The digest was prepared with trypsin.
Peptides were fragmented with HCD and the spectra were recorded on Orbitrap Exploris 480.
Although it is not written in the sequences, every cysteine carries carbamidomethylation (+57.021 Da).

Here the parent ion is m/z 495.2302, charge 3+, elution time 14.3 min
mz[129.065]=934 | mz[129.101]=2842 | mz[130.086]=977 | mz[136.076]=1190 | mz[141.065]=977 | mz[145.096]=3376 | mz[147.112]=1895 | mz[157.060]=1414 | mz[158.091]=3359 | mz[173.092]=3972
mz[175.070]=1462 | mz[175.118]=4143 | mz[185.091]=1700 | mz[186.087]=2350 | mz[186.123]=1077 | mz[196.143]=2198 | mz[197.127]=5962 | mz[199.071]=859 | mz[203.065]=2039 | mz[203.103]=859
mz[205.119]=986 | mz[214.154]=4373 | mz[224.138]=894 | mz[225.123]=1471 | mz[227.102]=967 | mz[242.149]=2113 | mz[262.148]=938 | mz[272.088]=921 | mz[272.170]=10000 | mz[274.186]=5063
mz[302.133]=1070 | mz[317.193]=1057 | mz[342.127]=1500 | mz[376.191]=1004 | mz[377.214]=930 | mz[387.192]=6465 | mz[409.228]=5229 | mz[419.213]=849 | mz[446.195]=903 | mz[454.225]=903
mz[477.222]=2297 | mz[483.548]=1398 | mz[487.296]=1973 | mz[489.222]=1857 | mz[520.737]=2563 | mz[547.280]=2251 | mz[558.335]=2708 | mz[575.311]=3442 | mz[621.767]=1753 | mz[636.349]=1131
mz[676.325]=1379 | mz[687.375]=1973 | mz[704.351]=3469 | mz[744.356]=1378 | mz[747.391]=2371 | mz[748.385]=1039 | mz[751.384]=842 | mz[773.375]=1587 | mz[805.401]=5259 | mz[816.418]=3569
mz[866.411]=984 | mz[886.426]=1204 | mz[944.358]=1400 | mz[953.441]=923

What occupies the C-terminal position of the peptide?
R (arginine).

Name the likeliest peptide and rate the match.
QLSDSSDDNIHPR (99%)

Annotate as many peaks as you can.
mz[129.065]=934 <unknown> | mz[129.101]=2842 <unknown> | mz[130.086]=977 <unknown> | mz[136.076]=1190 <unknown> | mz[141.065]=977 <unknown> | mz[145.096]=3376 <unknown> | mz[147.112]=1895 <unknown> | mz[157.060]=1414 <unknown> | mz[158.091]=3359 <y1-NH3+> | mz[173.092]=3972 <unknown>
mz[175.070]=1462 <unknown> | mz[175.118]=4143 <y1+> | mz[185.091]=1700 <unknown> | mz[186.087]=2350 <unknown> | mz[186.123]=1077 <unknown> | mz[196.143]=2198 <unknown> | mz[197.127]=5962 <unknown> | mz[199.071]=859 <unknown> | mz[203.065]=2039 <unknown> | mz[203.103]=859 <unknown>
mz[205.119]=986 <y3++> | mz[214.154]=4373 <a2+> | mz[224.138]=894 <b2-H2O+> | mz[225.123]=1471 <b2-NH3+> | mz[227.102]=967 <unknown> | mz[242.149]=2113 <b2+> | mz[262.148]=938 <unknown> | mz[272.088]=921 <unknown> | mz[272.170]=10000 <y2+> | mz[274.186]=5063 <unknown>
mz[302.133]=1070 <unknown> | mz[317.193]=1057 <unknown> | mz[342.127]=1500 <unknown> | mz[376.191]=1004 <y6++> | mz[377.214]=930 <unknown> | mz[387.192]=6465 <unknown> | mz[409.228]=5229 <y3+> | mz[419.213]=849 <unknown> | mz[446.195]=903 <unknown> | mz[454.225]=903 <unknown>
mz[477.222]=2297 <y8++> | mz[483.548]=1398 <unknown> | mz[487.296]=1973 <unknown> | mz[489.222]=1857 <p-H2O+++> | mz[520.737]=2563 <y9++> | mz[547.280]=2251 <unknown> | mz[558.335]=2708 <unknown> | mz[575.311]=3442 <unknown> | mz[621.767]=1753 <y11++> | mz[636.349]=1131 <y5+>
mz[676.325]=1379 <unknown> | mz[687.375]=1973 <unknown> | mz[704.351]=3469 <unknown> | mz[744.356]=1378 <unknown> | mz[747.391]=2371 <unknown> | mz[748.385]=1039 <unknown> | mz[751.384]=842 <y6+> | mz[773.375]=1587 <unknown> | mz[805.401]=5259 <unknown> | mz[816.418]=3569 <unknown>
mz[866.411]=984 <y7+> | mz[886.426]=1204 <unknown> | mz[944.358]=1400 <b9-H2O+> | mz[953.441]=923 <y8+>

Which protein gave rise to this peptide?
RNA polymerase-associated protein LEO1 (leo-1, Q17431), residues 59 to 71.